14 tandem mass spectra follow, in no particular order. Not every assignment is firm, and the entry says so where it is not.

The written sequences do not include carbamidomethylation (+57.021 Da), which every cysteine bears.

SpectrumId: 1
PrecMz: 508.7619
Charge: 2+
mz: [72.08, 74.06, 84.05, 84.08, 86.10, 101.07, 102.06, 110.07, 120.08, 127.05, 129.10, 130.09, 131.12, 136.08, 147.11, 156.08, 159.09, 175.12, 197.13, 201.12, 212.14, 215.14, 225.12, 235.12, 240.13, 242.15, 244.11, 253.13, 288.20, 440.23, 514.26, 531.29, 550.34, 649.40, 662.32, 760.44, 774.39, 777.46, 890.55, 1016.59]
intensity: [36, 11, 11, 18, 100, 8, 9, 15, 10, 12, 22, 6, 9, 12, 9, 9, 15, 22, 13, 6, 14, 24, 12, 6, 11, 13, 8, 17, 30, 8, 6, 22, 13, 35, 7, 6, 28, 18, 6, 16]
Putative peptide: ELGWQDIR
Posterior probability: 99%
Bond coverage: 4 of 7
Fragment matches:
- 84.05: imm E-H2O
- 86.10: imm L/I
- 101.07: imm Q
- 102.06: a1
- 159.09: imm W
- 175.12: y1
- 215.14: a2
- 225.12: b2-H2O
- 244.11: GW internal
- 288.20: y2
- 514.26: y4-NH3
- 531.29: y4
- 774.39: y6

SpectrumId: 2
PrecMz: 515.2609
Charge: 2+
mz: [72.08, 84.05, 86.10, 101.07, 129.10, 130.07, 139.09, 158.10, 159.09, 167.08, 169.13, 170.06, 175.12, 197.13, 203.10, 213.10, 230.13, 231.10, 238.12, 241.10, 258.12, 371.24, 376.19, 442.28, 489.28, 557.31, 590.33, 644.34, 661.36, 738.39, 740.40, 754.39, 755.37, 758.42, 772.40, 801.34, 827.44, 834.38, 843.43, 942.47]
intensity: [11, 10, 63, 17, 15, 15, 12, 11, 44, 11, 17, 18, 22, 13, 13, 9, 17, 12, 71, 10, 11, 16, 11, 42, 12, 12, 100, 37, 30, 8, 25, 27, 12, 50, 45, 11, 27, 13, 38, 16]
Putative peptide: WAQSDAPVR
Posterior probability: 99%
Bond coverage: 7 of 8
Species: Enterobacter cloacae
Fragment matches:
- 72.08: imm V
- 84.05: imm Q-NH3
- 101.07: imm Q
- 159.09: imm W
- 175.12: y1
- 230.13: a2
- 258.12: b2
- 371.24: y3
- 442.28: y4
- 557.31: y5
- 644.34: y6
- 754.39: y7-H2O
- 755.37: y7-NH3
- 772.40: y7
- 843.43: y8

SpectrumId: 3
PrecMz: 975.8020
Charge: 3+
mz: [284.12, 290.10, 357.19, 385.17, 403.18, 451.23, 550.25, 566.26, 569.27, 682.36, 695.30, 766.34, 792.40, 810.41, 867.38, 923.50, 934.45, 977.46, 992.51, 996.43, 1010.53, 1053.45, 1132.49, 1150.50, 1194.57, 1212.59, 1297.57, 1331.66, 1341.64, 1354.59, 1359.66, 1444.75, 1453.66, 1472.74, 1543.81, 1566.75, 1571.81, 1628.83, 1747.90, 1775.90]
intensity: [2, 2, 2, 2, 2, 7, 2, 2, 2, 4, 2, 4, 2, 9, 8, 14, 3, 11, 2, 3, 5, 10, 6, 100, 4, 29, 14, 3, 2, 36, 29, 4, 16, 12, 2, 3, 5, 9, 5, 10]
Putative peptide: EARPDIQISSDFIVGFPGETAEDFER
Posterior probability: 99%
Bond coverage: 19 of 25
Species: Enterobacter cloacae
Fragment matches:
- 284.12: PGE internal
- 290.10: SSD internal
- 357.19: b3
- 385.17: PGET internal
- 403.18: ISSD internal
- 451.23: y3
- 566.26: y4
- 569.27: b5
- 682.36: b6
- 695.30: y5
- 766.34: y6
- 792.40: b7-H2O
- 810.41: b7
- 867.38: y7
- 923.50: b8
- 992.51: b9-H2O
- 996.43: y8
- 1010.53: b9
- 1053.45: y9
- 1132.49: y10-H2O
- 1150.50: y10
- 1194.57: b11-H2O
- 1212.59: b11
- 1297.57: y11
- 1331.66: a12
- 1341.64: b12-H2O
- 1354.59: y12
- 1359.66: b12
- 1444.75: a13
- 1453.66: y13
- 1472.74: b13
- 1543.81: a14
- 1566.75: y14
- 1571.81: b14
- 1628.83: b15
- 1747.90: a16
- 1775.90: b16

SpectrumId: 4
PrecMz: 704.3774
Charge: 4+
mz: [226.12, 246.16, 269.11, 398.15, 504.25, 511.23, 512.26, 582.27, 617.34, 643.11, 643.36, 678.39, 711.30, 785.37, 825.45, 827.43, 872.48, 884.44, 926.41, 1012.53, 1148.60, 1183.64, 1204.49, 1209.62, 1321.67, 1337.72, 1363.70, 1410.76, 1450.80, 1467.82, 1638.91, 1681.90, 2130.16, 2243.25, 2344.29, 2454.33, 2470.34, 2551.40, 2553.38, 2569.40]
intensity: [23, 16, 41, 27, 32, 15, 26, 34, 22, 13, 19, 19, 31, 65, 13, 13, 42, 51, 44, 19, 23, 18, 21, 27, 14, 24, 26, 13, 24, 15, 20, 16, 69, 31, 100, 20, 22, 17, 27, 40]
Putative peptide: MNPQTILTGDRPTGPLHLGHFVGSLR
Posterior probability: 60%
Runners-up: other, 40%
Fragment matches:
- 643.11: y24++++
- 643.36: y24++++ M+1
- 678.39: y6
- 1209.62: b11-H2O
- 2130.16: y20
- 2243.25: y21
- 2344.29: y22
- 2454.33: y23-H2O
- 2551.40: y24-H2O
- 2569.40: y24

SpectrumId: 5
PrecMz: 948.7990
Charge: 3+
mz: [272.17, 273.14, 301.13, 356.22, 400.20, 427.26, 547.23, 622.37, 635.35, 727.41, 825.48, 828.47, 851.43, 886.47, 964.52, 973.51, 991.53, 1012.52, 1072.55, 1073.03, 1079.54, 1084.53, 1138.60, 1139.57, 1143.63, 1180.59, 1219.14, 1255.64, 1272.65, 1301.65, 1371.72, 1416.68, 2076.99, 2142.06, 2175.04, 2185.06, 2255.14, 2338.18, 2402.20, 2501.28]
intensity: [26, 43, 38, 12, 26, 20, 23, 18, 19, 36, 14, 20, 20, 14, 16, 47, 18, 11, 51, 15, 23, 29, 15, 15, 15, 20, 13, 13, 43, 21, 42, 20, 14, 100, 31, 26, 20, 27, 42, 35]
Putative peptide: LAAEEGVVAMGETGLDYFYTPETKPR
Posterior probability: 90%
Bond coverage: 8 of 25
Fragment matches:
- 272.17: y2
- 727.41: y6
- 828.47: y7
- 973.51: y8-H2O
- 991.53: y8
- 1138.60: y9
- 1301.65: y10
- 1416.68: y11
- 2175.04: y19

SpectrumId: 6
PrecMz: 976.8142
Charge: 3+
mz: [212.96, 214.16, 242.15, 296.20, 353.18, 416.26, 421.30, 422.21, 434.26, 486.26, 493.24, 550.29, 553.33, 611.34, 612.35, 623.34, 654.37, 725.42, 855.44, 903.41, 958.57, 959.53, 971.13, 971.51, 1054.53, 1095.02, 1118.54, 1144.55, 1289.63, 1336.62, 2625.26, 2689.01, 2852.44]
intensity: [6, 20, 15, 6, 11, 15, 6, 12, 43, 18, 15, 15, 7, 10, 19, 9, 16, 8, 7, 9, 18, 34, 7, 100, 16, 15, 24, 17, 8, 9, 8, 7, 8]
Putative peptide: QLQSALVETAQNNQDAVM(+15.99)PGYTHLQR
Posterior probability: 90%
Bond coverage: 8 of 25
Species: Enterobacter cloacae
Fragment matches:
- 214.16: a2
- 242.15: b2
- 353.18: b3-NH3
- 416.26: y3
- 486.26: y8++
- 553.33: y4
- 623.34: b6-H2O
- 654.37: y5
- 971.13: p-NH3+++
- 971.51: y8
- 1095.02: y19++
- 1118.54: y9
- 1144.55: y20++

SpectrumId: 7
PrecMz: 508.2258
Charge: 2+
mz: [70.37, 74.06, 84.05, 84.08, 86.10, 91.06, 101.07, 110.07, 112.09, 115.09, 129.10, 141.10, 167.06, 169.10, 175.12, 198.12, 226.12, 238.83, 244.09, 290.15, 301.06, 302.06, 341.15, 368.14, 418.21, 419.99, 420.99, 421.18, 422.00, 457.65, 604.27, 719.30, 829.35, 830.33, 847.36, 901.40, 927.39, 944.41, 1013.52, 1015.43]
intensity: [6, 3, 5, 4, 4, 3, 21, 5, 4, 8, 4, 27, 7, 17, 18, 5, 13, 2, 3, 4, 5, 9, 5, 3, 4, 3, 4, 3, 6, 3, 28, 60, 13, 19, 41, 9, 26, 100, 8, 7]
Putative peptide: APQDGEQDR
Posterior probability: 99%
Bond coverage: 7 of 8
Species: Enterobacter cloacae
Fragment matches:
- 84.05: imm E-H2O
- 101.07: imm Q
- 112.09: imm R-NH3
- 141.10: a2
- 169.10: b2
- 175.12: y1
- 198.12: PQ-CO internal
- 226.12: PQ internal
- 244.09: QD internal
- 290.15: y2
- 341.15: PQD internal
- 418.21: y3
- 604.27: y5
- 719.30: y6
- 829.35: y7-H2O
- 830.33: y7-NH3
- 847.36: y7
- 927.39: y8-NH3
- 944.41: y8

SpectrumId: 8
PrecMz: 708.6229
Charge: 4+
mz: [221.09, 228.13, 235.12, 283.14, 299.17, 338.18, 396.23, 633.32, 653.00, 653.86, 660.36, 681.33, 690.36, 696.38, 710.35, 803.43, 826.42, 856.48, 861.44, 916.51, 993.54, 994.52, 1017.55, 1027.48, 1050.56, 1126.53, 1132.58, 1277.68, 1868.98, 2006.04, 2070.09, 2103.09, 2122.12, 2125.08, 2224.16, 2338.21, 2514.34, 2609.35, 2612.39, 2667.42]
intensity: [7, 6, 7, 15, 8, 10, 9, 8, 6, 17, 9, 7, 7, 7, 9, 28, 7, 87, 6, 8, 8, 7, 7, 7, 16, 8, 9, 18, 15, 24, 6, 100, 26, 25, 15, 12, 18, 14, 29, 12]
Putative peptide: YGPGQILPHDSYLINLGHPVAEALEK
Posterior probability: 90%
Bond coverage: 10 of 25
Species: Enterobacter cloacae
Fragment matches:
- 221.09: b2
- 228.13: IN internal
- 235.12: PH internal
- 283.14: PGQ internal
- 299.17: GQI internal
- 396.23: PGQI internal
- 660.36: y6
- 826.42: b15-NH3++
- 856.48: y8
- 993.54: y9
- 994.52: y18-H2O++
- 1050.56: y10
- 1277.68: y12
- 1868.98: y17
- 2006.04: y18
- 2103.09: y19
- 2514.34: y23

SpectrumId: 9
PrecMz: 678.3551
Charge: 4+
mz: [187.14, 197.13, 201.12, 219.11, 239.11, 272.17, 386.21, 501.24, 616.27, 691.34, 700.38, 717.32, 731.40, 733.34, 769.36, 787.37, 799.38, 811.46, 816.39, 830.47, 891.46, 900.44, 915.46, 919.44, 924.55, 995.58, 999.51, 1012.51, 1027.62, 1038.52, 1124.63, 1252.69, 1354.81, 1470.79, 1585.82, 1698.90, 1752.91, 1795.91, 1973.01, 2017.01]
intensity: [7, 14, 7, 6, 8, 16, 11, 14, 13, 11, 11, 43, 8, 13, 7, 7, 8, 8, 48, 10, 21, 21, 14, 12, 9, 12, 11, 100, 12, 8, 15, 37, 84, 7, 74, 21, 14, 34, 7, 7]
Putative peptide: GKRPLMGAIAEQFADIPVVTDDNPR
Posterior probability: 99%
Bond coverage: 16 of 24
Species: Enterobacter cloacae
Fragment matches:
- 197.13: PV internal
- 201.12: VT internal
- 219.11: FA internal
- 272.17: y2
- 386.21: y3
- 501.24: y4
- 616.27: y5
- 700.38: b13++
- 717.32: y6
- 811.46: b8
- 816.39: y7
- 915.46: y8
- 924.55: b9
- 995.58: b10
- 1012.51: y9
- 1124.63: b11
- 1252.69: b12
- 1470.79: b14
- 1585.82: b15
- 1698.90: b16

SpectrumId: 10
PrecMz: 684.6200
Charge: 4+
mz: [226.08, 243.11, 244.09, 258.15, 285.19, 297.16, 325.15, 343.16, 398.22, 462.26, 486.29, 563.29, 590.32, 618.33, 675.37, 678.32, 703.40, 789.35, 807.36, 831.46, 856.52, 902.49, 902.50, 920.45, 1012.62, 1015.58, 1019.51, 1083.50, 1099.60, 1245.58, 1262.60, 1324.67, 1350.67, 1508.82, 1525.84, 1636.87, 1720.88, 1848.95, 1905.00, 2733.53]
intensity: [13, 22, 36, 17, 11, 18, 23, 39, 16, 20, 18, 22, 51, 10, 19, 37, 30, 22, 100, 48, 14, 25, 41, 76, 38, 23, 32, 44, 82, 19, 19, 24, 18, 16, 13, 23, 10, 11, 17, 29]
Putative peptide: ARPHQLQAIVEQHQPDVIGLQETK
Posterior probability: 90%
Bond coverage: 10 of 23
Species: Enterobacter cloacae
Fragment matches:
- 462.26: b4
- 590.32: b5
- 675.37: y6
- 703.40: b6
- 831.46: b7
- 902.50: b8
- 1015.58: b9
- 1099.60: y10
- 1508.82: b13
- 1636.87: b14
- 1720.88: y15
- 1848.95: b16
- 1905.00: y17

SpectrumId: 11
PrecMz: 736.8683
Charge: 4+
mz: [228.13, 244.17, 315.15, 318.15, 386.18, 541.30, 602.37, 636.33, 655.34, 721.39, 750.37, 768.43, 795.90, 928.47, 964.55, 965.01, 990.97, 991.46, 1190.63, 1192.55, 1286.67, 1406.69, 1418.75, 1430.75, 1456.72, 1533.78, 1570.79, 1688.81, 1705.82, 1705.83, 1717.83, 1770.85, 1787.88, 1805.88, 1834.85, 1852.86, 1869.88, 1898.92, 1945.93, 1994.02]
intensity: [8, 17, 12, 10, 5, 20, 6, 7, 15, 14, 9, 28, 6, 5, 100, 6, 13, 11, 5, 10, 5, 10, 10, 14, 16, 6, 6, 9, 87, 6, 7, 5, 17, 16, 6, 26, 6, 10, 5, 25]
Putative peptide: WQAKPILEHSVEDGDM(+15.99)QPVINPAEPK
Posterior probability: 99%
Bond coverage: 13 of 25
Species: Enterobacter cloacae
Fragment matches:
- 228.13: IN internal
- 244.17: y2
- 315.15: b2
- 386.18: b3
- 541.30: y5
- 655.34: y6
- 768.43: y7
- 795.90: b14++
- 964.55: y9
- 1190.63: b10
- 1418.75: b12
- 1533.78: b13
- 1705.82: b15
- 1834.85: b16-H2O
- 1852.86: b16

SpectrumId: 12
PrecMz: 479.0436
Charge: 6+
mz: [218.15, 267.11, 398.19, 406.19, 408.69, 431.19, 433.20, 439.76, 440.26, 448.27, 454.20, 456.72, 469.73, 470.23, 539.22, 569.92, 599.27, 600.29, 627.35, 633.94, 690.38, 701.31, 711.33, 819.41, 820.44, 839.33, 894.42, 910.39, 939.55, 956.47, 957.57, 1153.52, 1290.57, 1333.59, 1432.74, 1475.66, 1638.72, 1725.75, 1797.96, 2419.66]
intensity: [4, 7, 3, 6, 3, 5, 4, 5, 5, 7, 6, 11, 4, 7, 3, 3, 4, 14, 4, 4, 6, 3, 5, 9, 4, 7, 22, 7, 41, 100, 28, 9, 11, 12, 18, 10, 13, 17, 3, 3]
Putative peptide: SEQHGSSSGLSSSYGQHGSGSHQSSGHGR
Posterior probability: 90%
Bond coverage: 9 of 28
Species: Homo sapiens
Fragment matches:
- 433.20: y8++
- 539.22: b5
- 600.29: y6
- 633.94: y19+++
- 701.31: y14-NH3++
- 711.33: y7-NH3
- 839.33: b9-H2O
- 1153.52: y12
- 1290.57: y13
- 1475.66: y15
- 1638.72: y16
- 1725.75: y17

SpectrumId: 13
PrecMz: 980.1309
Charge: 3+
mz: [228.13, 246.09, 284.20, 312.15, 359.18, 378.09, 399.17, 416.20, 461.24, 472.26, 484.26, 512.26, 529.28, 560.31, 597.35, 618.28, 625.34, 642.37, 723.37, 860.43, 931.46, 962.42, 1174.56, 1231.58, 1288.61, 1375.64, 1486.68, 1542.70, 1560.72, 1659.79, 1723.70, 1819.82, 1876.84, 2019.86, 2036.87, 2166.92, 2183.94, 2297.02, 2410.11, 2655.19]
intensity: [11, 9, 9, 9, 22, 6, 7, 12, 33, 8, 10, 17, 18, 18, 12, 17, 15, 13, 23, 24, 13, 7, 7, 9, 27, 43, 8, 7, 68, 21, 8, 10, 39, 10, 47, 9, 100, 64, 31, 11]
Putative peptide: GLINMLIFCGCVGQSGGGWAHYVGQEK
Posterior probability: 99%
Bond coverage: 18 of 26
Fragment matches:
- 228.13: IN internal
- 246.09: NM internal
- 284.20: b3
- 359.18: INM internal
- 378.09: CGC internal
- 461.24: y4
- 472.26: LINM internal
- 512.26: b5-NH3
- 529.28: b5
- 560.31: y5
- 625.34: b6-NH3
- 642.37: b6
- 723.37: y6
- 860.43: y7
- 931.46: y8
- 1174.56: y10
- 1231.58: y11
- 1288.61: y12
- 1375.64: y13
- 1486.68: y14-NH3
- 1542.70: y15-H2O
- 1560.72: y15
- 1659.79: y16
- 1819.82: y17
- 1876.84: y18
- 2019.86: y19-NH3
- 2036.87: y19
- 2166.92: y20-NH3
- 2183.94: y20
- 2297.02: y21
- 2410.11: y22
- 2655.19: y24

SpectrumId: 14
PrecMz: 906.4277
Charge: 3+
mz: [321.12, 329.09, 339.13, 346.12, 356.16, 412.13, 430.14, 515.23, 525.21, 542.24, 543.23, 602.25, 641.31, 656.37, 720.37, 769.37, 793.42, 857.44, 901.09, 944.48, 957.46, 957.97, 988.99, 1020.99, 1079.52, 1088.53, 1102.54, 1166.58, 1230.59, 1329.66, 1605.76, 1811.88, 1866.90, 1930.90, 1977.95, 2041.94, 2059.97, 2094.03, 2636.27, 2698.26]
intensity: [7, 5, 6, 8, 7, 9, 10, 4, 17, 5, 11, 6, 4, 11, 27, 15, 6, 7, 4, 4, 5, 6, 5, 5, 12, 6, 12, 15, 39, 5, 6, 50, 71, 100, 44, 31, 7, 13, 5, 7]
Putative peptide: QGCTIVQPLDM(+15.99)EVGAGTSHPM(+15.99)TSLR
Posterior probability: 90%
Bond coverage: 9 of 24
Species: Enterobacter cloacae
Fragment matches:
- 329.09: b3-NH3
- 346.12: b3
- 430.14: b4-NH3
- 542.24: b5-H2O
- 543.23: b5-NH3
- 602.25: PLDM(+15.99)E internal
- 641.31: b6-H2O
- 656.37: y6-CH4SO
- 720.37: y6
- 769.37: b7-H2O
- 857.44: y7
- 1020.99: y19-H2O++
- 1079.52: y20++
- 1102.54: y10
- 1230.59: y12
- 1329.66: y13
- 1605.76: y15
- 1866.90: y18-CH4SO
- 1930.90: y18
- 2041.94: y19-NH3
- 2094.03: y20-CH4SO

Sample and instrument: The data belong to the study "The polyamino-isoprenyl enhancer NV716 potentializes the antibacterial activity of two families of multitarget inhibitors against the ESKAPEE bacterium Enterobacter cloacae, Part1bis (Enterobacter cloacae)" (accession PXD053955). The sample comes from Enterobacter cloacae. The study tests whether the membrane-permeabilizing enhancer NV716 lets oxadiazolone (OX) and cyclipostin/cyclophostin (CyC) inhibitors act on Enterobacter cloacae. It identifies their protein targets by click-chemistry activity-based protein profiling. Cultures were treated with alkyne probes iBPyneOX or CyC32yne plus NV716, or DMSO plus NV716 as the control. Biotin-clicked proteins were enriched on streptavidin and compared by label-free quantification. Digestion: trypsin. Spectra from Q Exactive Plus. Fragment peaks have been charge-reduced to 1+ wherever their charge could be determined.